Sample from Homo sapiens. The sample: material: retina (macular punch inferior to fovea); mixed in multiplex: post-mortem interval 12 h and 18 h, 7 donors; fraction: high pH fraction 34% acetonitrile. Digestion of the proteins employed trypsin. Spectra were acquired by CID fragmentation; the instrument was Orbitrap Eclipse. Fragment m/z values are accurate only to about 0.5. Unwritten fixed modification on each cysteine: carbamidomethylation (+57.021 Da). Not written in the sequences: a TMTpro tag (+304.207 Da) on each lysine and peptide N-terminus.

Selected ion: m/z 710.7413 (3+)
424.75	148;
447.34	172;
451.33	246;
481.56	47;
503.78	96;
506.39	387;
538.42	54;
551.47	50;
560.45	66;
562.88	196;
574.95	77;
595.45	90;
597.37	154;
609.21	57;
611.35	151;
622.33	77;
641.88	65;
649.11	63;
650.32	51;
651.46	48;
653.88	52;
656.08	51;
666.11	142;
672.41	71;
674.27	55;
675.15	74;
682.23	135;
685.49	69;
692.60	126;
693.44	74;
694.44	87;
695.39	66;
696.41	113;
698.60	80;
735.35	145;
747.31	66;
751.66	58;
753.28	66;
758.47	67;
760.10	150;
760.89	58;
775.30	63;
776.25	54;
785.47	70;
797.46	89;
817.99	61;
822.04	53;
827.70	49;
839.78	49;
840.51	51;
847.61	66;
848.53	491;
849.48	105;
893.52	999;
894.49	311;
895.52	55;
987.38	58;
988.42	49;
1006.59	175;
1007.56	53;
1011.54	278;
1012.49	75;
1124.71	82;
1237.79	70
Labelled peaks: 424.75 b5++, 447.34 y8++, 503.78 y9++ or y13+++, 506.39 b6++, 560.45 y10++, 562.88 b7++, 622.33 b3, 641.88 y11++, 698.60 y12++, 735.35 b4, 848.53 b5, 849.48 b5 isotope, 893.52 y8, 894.49 y8 isotope, 1006.59 y9, 1007.56 y9 isotope, 1011.54 b6, 1012.49 b6 isotope, 1124.71 b7, 1237.79 b8
Top candidate: AMDLLYILPTHIQAAR, probability 90%
Modified residues: only the fixed ones
Molecular formula: C91[13C]7H161N23[15N]2O25S
Precursor error: +1.4 ppm
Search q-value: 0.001
Protein match: Carnitine O-palmitoyltransferase 1, liver isoform (CPT1A, P50416)
Protein positions: 256-271
Species: Homo sapiens
Specificity: one end was not made by the enzyme
Order not fixed by the main ion series: A1-D3, P9-R16